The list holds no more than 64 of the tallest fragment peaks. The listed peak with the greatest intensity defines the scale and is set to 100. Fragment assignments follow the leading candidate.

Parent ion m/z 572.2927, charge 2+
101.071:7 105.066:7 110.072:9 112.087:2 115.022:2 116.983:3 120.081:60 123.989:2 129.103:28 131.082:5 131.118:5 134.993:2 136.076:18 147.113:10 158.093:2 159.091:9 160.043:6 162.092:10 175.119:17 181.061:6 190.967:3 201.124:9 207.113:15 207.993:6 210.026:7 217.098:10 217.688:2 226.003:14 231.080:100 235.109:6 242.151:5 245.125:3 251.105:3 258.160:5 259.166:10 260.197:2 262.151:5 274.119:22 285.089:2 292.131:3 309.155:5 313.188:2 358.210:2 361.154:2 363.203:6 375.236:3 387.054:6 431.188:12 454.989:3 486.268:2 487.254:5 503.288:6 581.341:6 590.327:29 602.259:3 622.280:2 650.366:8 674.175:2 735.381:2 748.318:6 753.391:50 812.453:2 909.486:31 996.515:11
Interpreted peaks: 101.071 [Imm-Q], 112.087 [Imm-R-17], 120.081 [Imm-F], 136.076 [Imm-Y], 158.093 [y1-17], 175.119 [y1], 201.124 [internal-IS], 207.113 [a2], 217.098 [b2-18], 235.109 [b2], 242.151 [internal-QI], 245.125 [y2-17], 251.105 [internal-YS], 262.151 [y2], 274.119 [b3-18], 292.131 [b3], 358.210 [y3-17], 375.236 [y3], 486.268 [y4-17], 590.327 [y5], 735.381 [y6-18], 753.391 [y6], 909.486 [y8], 996.515 [y9]
Potential peptides:
1. FSGVYSQISR (almost certain, 99%)
Modifications: none | Formula: C51H78N14O16 | Monoisotopic mass: 1142.5720 Da | Precursor mass error: -1.0 ppm | Share of listed intensity explained: 49% | Cleavages seen: 8 of 9 | Termini: one end was not made by the enzyme | Residues whose order the peaks leave open: S6-Q7

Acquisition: Digested with trypsin. Acquisition instrument: Q Exactive HF.